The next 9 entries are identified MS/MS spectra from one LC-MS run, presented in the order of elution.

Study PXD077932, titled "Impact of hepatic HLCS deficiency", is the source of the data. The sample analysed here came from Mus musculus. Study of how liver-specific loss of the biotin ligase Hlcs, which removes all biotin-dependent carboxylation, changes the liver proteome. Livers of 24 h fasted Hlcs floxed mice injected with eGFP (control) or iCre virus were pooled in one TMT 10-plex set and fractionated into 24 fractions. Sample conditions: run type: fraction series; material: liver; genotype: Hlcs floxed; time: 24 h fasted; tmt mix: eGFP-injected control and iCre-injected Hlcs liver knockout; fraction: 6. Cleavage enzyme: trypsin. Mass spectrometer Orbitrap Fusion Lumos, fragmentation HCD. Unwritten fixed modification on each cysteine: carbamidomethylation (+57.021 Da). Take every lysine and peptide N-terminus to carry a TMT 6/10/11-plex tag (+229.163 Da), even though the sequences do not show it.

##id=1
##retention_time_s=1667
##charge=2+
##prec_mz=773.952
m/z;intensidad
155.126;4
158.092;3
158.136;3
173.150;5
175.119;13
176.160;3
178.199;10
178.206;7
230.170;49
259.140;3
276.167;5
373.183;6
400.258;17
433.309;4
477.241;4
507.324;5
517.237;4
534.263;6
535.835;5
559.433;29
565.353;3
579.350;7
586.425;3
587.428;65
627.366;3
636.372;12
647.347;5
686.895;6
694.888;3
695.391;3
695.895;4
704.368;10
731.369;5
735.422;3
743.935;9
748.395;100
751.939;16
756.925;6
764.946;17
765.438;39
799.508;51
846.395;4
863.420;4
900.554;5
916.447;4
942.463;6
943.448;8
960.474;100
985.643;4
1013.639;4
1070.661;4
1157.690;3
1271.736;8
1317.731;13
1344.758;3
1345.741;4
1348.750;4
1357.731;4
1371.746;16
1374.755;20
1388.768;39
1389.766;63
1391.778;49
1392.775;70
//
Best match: KPDTLGSNTR 0.99
Monoisotopic mass: 1545.8881 Da
Intensity explained: 59%
Bonds covered: 9 of 9
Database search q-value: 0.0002
Ion assignments:
* 175.119 = y1 +R
* 276.167 = y2 +T
* 477.241 = y4 +SN
* 534.263 = y5 +G
* 647.347 = y6 +L
* 748.395 = y7 +T
* 863.420 = y8 +D
* 960.474 = y9 +P
* 587.428 = b1 +K
* 799.508 = b3 +PD
* 900.554 = b4 +T
* 1013.639 = b5 +L
* 507.324 = b5++
* 1070.661 = b6 +G
* 535.835 = b6++
* 1157.690 = b7 +S
* 579.350 = b7++
* 1271.736 = b8 +N
* 636.372 = b8++
* 686.895 = b9++ +T
* 158.092 = y1-NH3
* 259.140 = y2-NH3
* 373.183 = y3-NH3
* 517.237 = y5-NH3
* 731.369 = y7-NH3
* 846.395 = y8-NH3
* 942.463 = y9-H2O
* 943.448 = y9-NH3
* 627.366 = b8-H2O++
* 559.433 = a1
* 985.643 = a5
* 764.946 = parent-H2O++
* 765.438 = parent-NH3++
* 230.170 = tag ion

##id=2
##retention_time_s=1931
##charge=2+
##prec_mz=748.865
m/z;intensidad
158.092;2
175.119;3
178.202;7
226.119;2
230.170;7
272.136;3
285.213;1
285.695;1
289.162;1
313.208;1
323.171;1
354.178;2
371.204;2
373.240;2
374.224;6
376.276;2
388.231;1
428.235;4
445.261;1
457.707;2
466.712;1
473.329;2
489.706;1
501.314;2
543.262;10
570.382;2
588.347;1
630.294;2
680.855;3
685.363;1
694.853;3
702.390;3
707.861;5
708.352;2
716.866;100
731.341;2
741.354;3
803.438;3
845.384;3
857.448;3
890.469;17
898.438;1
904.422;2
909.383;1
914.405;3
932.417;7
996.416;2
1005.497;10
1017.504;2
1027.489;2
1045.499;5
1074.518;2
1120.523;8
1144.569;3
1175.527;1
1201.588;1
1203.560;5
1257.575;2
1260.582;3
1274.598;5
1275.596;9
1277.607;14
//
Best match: M[Oxidation]DDSTNSLVGGR 0.99
Monoisotopic mass: 1495.7140 Da
Intensity explained: 66%
Bonds covered: 10 of 11
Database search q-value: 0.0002
Ion assignments:
* 175.119 = y1 +R
* 289.162 = y3 +GG
* 388.231 = y4 +V
* 501.314 = y5 +L
* 588.347 = y6 +S
* 702.390 = y7 +N
* 803.438 = y8 +T
* 890.469 = y9 +S
* 1005.497 = y10 +D
* 1120.523 = y11 +D
* 909.383 = b6
* 996.416 = b7 +S
* 158.092 = y1-NH3
* 272.136 = y3-NH3
* 371.204 = y4-NH3
* 685.363 = y7-NH3
* 428.235 = b2-CH4SO
* 543.262 = b3-CH4SO
* 630.294 = b4-CH4SO
* 731.341 = b5-CH4SO
* 845.384 = b6-CH4SO
* 932.417 = b7-CH4SO
* 1045.499 = b8-CH4SO
* 1144.569 = b9-CH4SO
* 1201.588 = b10-CH4SO
* 716.866 = parent-CH4SO++
* 230.170 = tag ion

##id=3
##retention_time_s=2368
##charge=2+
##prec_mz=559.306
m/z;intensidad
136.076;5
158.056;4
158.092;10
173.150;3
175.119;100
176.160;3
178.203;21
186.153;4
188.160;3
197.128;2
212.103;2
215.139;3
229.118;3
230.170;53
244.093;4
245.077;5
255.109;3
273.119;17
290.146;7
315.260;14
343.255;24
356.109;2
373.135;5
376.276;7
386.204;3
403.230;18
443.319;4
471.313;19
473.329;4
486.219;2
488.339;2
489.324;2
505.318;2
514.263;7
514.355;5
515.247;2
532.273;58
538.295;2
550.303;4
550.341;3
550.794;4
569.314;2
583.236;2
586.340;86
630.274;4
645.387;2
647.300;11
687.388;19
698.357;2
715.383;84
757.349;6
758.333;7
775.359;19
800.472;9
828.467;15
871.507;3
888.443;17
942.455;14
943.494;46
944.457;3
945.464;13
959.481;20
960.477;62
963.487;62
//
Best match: LQDEIDR 0.99
Monoisotopic mass: 1116.5978 Da
Intensity explained: 70%
Bonds covered: 6 of 6
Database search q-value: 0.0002
Ion assignments:
* 175.119 = y1 +R
* 290.146 = y2 +D
* 403.230 = y3 +I
* 532.273 = y4 +E
* 647.300 = y5 +D
* 775.359 = y6 +Q
* 343.255 = b1 +L
* 471.313 = b2 +Q
* 586.340 = b3 +D
* 715.383 = b4 +E
* 828.467 = b5 +I
* 943.494 = b6 +D
* 158.092 = y1-NH3
* 273.119 = y2-NH3
* 386.204 = y3-NH3
* 514.263 = y4-H2O
* 515.247 = y4-NH3
* 630.274 = y5-NH3
* 757.349 = y6-H2O
* 758.333 = y6-NH3
* 569.314 = b3-NH3
* 698.357 = b4-NH3
* 315.260 = a1
* 443.319 = a2
* 687.388 = a4
* 800.472 = a5
* 550.303 = parent-H2O++
* 550.794 = parent-NH3++
* 229.118 = internal ID
* 244.093 = internal QD
* 245.077 = internal DE
* 373.135 = internal QDE
* 486.219 = internal QDEI
* 230.170 = tag ion

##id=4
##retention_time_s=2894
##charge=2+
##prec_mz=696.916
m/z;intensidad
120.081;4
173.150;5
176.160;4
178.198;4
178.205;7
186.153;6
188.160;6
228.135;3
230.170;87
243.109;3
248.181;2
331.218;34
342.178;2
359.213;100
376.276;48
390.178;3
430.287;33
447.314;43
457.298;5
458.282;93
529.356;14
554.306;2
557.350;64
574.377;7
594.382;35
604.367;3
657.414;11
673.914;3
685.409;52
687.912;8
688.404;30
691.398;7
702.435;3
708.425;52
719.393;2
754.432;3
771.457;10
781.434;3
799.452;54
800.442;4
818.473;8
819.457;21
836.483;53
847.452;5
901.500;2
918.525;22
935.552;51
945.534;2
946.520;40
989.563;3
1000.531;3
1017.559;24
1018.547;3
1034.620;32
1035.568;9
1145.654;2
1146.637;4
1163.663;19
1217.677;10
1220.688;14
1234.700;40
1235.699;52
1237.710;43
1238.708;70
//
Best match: EVVQNFAK 0.99
Monoisotopic mass: 1391.8178 Da
Intensity explained: 75%
Bonds covered: 7 of 7
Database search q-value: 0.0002
Ion assignments:
* 376.276 = y1 +K
* 447.314 = y2 +A
* 594.382 = y3 +F
* 708.425 = y4 +N
* 836.483 = y5 +Q
* 935.552 = y6 +V
* 1034.620 = y7 +V
* 359.213 = b1 +E
* 458.282 = b2 +V
* 557.350 = b3 +V
* 685.409 = b4 +Q
* 799.452 = b5 +N
* 946.520 = b6 +F
* 1017.559 = b7 +A
* 691.398 = y4-NH3
* 819.457 = y5-NH3
* 918.525 = y6-NH3
* 781.434 = b5-H2O
* 1000.531 = b7-NH3
* 331.218 = a1
* 430.287 = a2
* 529.356 = a3
* 657.414 = a4
* 771.457 = a5
* 989.563 = a7
* 687.912 = parent-H2O++
* 688.404 = parent-NH3++
* 228.135 = internal VQ
* 243.109 = internal QN
* 342.178 = internal VQN
* 390.178 = internal QNF
* 120.081 = imm. F
* 230.170 = tag ion

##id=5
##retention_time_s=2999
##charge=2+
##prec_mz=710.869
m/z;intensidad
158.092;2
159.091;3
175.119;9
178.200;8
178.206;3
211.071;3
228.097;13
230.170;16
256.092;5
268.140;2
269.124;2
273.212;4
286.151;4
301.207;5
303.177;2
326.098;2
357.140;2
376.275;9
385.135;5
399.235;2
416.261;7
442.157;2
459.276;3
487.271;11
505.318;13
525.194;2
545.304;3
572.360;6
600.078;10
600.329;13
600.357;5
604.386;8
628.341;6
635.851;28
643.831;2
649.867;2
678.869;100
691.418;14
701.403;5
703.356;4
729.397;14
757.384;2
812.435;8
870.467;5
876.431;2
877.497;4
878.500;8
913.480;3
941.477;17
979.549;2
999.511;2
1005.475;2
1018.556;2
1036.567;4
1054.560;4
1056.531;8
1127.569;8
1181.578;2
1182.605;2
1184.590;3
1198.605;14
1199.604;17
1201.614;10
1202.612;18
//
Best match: AGEIEM[Oxidation]ELQR 0.90
Monoisotopic mass: 1419.7231 Da
Intensity explained: 50%
Bonds covered: 8 of 9
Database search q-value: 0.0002
Ion assignments:
* 175.119 = y1 +R
* 303.177 = y2 +Q
* 416.261 = y3 +L
* 545.304 = y4 +E
* 301.207 = b1 +A
* 487.271 = b3 +GE
* 600.357 = b4 +I
* 729.397 = b5 +E
* 876.431 = b6 +M[Oxidation]
* 1005.475 = b7 +E
* 158.092 = y1-NH3
* 286.151 = y2-NH3
* 399.235 = y3-NH3
* 628.341 = y5-CH4SO
* 757.384 = y6-CH4SO
* 870.467 = y7-CH4SO
* 999.511 = y8-CH4SO
* 1056.531 = y9-CH4SO
* 812.435 = b6-CH4SO
* 941.477 = b7-CH4SO
* 1054.560 = b8-CH4SO
* 273.212 = a1
* 459.276 = a3
* 572.360 = a4
* 701.403 = a5
* 678.869 = parent-CH4SO++
* 230.170 = tag ion

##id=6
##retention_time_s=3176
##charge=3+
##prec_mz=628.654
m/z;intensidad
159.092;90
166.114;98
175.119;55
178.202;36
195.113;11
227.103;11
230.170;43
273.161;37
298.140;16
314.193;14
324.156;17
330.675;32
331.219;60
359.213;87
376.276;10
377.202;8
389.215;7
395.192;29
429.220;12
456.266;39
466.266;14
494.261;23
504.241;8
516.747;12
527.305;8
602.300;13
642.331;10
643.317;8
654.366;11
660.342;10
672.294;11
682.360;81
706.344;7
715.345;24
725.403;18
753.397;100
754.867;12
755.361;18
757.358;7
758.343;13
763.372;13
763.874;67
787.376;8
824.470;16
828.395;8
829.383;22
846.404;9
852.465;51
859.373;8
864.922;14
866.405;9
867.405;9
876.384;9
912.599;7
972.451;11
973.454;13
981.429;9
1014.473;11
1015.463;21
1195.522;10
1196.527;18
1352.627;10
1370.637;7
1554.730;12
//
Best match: EPPEAVWADDVDRR 0.99
Monoisotopic mass: 1882.9376 Da
Intensity explained: 75%
Bonds covered: 10 of 13
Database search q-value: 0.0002
Ion assignments:
* 175.119 = y1 +R
* 331.219 = y2 +R
* 166.114 = y2++
* 273.161 = y4++ +VD
* 660.342 = y5 +D
* 330.675 = y5++
* 846.404 = y7 +AD
* 516.747 = y8++ +W
* 763.372 = y13++
* 359.213 = b1 +E
* 456.266 = b2 +P
* 682.360 = b4 +PE
* 753.397 = b5 +A
* 852.465 = b6 +V
* 314.193 = y2-NH3
* 429.220 = y3-NH3
* 527.305 = y4-H2O
* 642.331 = y5-H2O
* 643.317 = y5-NH3
* 757.358 = y6-H2O
* 758.343 = y6-NH3
* 828.395 = y7-H2O
* 829.383 = y7-NH3
* 1014.473 = y8-H2O
* 1015.463 = y8-NH3
* 754.867 = y13-NH3++
* 654.366 = a4
* 725.403 = a5
* 824.470 = a6
* 195.113 = internal PP
* 227.103 = internal PE
* 298.140 = internal PEA
* 324.156 = internal PPE
* 395.192 = internal PPEA
* 494.261 = internal PPEAV
* 159.092 = imm. W
* 230.170 = tag ion

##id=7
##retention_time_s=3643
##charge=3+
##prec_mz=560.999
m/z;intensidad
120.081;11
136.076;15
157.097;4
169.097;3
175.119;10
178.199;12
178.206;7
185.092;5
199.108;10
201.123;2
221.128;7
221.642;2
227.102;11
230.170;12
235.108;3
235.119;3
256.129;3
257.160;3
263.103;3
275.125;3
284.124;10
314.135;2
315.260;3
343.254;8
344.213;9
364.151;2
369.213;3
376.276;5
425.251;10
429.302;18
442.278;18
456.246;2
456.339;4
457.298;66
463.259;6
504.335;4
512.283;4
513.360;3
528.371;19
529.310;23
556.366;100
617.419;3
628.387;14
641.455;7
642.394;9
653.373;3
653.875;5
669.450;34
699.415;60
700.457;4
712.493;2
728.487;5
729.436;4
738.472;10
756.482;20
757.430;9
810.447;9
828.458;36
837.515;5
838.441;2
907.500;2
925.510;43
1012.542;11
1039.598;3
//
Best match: GGLVISPEGLSPAVR 0.99
Monoisotopic mass: 1679.9773 Da
Intensity explained: 81%
Bonds covered: 11 of 14
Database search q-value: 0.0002
Ion assignments:
* 175.119 = y1 +R
* 442.278 = y4 +PAV
* 221.642 = y4++
* 529.310 = y5 +S
* 642.394 = y6 +L
* 699.415 = y7 +G
* 828.458 = y8 +E
* 925.510 = y9 +P
* 463.259 = y9++
* 1012.542 = y10 +S
* 344.213 = b2 +GG
* 457.298 = b3 +L
* 556.366 = b4 +V
* 669.450 = b5 +I
* 756.482 = b6 +S
* 1039.598 = b9 +PEG
* 257.160 = y2-NH3
* 425.251 = y4-NH3
* 512.283 = y5-NH3
* 810.447 = y8-H2O
* 907.500 = y9-H2O
* 738.472 = b6-H2O
* 429.302 = a3
* 528.371 = a4
* 641.455 = a5
* 728.487 = a6
* 157.097 = internal SP-CO
* 169.097 = internal PA
* 185.092 = internal SP
* 199.108 = internal PE-CO
* 201.123 = internal IS
* 227.102 = internal PE
* 256.129 = internal SPA
* 284.124 = internal PEG
* 314.135 = internal SPE
* 369.213 = internal LSPA
* 230.170 = tag ion

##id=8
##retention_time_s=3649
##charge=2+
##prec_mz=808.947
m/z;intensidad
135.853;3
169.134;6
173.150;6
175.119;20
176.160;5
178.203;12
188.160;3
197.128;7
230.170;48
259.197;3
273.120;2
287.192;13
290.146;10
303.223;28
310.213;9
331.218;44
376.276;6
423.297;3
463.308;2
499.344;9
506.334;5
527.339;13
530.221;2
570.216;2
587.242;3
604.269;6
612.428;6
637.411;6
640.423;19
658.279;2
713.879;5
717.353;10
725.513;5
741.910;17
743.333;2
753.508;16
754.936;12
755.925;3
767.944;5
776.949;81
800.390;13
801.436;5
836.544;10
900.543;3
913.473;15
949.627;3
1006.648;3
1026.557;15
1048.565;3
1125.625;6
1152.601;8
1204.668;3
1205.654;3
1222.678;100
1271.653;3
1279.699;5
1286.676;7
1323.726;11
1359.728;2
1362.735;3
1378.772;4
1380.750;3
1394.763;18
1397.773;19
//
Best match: TPVLLM[Oxidation]LGQEDR 0.99
Monoisotopic mass: 1615.8806 Da
Intensity explained: 71%
Bonds covered: 8 of 11
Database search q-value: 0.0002
Ion assignments:
* 175.119 = y1 +R
* 290.146 = y2 +D
* 604.269 = y5 +GQE
* 717.353 = y6 +L
* 1286.676 = y11
* 331.218 = b1 +T
* 527.339 = b3 +PV
* 640.423 = b4 +L
* 753.508 = b5 +L
* 900.543 = b6 +M[Oxidation]
* 273.120 = y2-NH3
* 530.221 = y4-NH3
* 587.242 = y5-NH3
* 800.390 = y7-CH4SO
* 913.473 = y8-CH4SO
* 1026.557 = y9-CH4SO
* 1125.625 = y10-CH4SO
* 1222.678 = y11-CH4SO
* 836.544 = b6-CH4SO
* 949.627 = b7-CH4SO
* 1006.648 = b8-CH4SO
* 1378.772 = b11-CH4SO
* 303.223 = a1
* 499.344 = a3
* 612.428 = a4
* 725.513 = a5
* 776.949 = parent-CH4SO++
* 310.213 = internal PVL
* 423.297 = internal PVLL
* 230.170 = tag ion

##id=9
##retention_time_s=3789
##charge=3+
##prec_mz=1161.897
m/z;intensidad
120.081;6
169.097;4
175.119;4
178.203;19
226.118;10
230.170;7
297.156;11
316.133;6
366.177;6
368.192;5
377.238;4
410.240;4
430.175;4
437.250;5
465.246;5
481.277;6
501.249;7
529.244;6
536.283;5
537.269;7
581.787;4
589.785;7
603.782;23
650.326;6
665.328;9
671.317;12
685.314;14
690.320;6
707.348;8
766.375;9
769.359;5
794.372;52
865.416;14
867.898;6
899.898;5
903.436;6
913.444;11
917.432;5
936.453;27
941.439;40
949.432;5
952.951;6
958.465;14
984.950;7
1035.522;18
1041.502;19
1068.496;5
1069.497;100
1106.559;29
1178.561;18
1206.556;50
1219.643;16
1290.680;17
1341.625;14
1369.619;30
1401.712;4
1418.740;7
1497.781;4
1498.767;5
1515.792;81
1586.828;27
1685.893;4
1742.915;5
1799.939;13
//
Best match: FCQEFQHYPAM[Oxidation]GGVAPQALAVAASGPGSSFR 0.98
Monoisotopic mass: 3482.6703 Da
Intensity explained: 88%
Bonds covered: 24 of 30
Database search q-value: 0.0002
Ion assignments:
* 175.119 = y1 +R
* 650.326 = y6
* 707.348 = y7 +G
* 865.416 = y9 +AS
* 936.453 = y10 +A
* 1035.522 = y11 +V
* 1106.559 = y12 +A
* 1219.643 = y13 +L
* 1290.680 = y14 +A
* 1418.740 = y15 +Q
* 1515.792 = y16 +P
* 1586.828 = y17 +A
* 1685.893 = y18 +V
* 1742.915 = y19 +G
* 1799.939 = y20 +G
* 377.238 = b1 +F
* 537.269 = b2 +C
* 665.328 = b3 +Q
* 794.372 = b4 +E
* 941.439 = b5 +F
* 1069.497 = b6 +Q
* 1206.556 = b7 +H
* 603.782 = b7++
* 1369.619 = b8 +Y
* 685.314 = b8++
* 769.359 = b10++ +PA
* 899.898 = b13++ +M[Oxidation]GG
* 949.432 = b14++ +V
* 984.950 = b15++ +A
* 690.320 = y7-NH3
* 1401.712 = y15-NH3
* 1497.781 = y16-H2O
* 1498.767 = y16-NH3
* 766.375 = a4
* 913.444 = a5
* 1041.502 = a6
* 1178.561 = a7
* 1341.625 = a8
* 169.097 = internal PA
* 226.118 = internal PQ
* 297.156 = internal APQ
* 316.133 = internal PAM[Oxidation]
* 368.192 = internal APQA
* 410.240 = internal PQAL
* 430.175 = internal PAM[Oxidation]GG
* 481.277 = internal PQALA
* 529.244 = internal PAM[Oxidation]GGV
* 120.081 = imm. F
* 230.170 = tag ion